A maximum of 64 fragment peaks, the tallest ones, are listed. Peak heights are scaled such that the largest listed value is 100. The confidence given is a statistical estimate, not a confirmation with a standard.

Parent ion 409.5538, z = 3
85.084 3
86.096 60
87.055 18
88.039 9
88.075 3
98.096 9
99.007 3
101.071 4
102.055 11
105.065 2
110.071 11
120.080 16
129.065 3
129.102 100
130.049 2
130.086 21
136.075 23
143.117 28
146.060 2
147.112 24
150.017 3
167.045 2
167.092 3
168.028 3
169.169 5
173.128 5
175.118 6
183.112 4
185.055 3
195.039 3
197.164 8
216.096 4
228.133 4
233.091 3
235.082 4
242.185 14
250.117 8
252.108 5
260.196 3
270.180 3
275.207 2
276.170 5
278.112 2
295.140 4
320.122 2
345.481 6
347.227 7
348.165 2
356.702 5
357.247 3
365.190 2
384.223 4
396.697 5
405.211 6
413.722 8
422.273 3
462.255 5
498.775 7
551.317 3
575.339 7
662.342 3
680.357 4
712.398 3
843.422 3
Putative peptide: [Carbamidomethyl]-VINYEEFKK
ID confidence: leaning
Observed mass: 1225.640 Da
Interpreted peaks: 86.096 (imm(L/I)), 87.055 (imm(N)), 102.055 (imm(E)), 120.080 (imm(F)), 129.102 (a1), 130.086 (y1-NH3), 136.075 (imm(Y)), 147.112 (y1), 228.133 (int IN), 242.185 (a2), 250.117 (int NY-CO), 270.180 (b2), 275.207 (y2), 276.170 (int FK), 278.112 (int NY), 384.223 (b3), 405.211 (int EFK), 422.273 (y3), 551.317 (y4), 662.342 (y5-H2O), 680.357 (y5), 843.422 (y6)

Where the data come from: Runs compare knockout and wild-type samples across two acquisition batches. The later batch pairs liver and lung samples from individual knockout and wild-type animals; the earlier batch splits samples into H and L groups. Sample conditions: genotype: wild type. The proteins had been digested by trypsin. These are HCD spectra.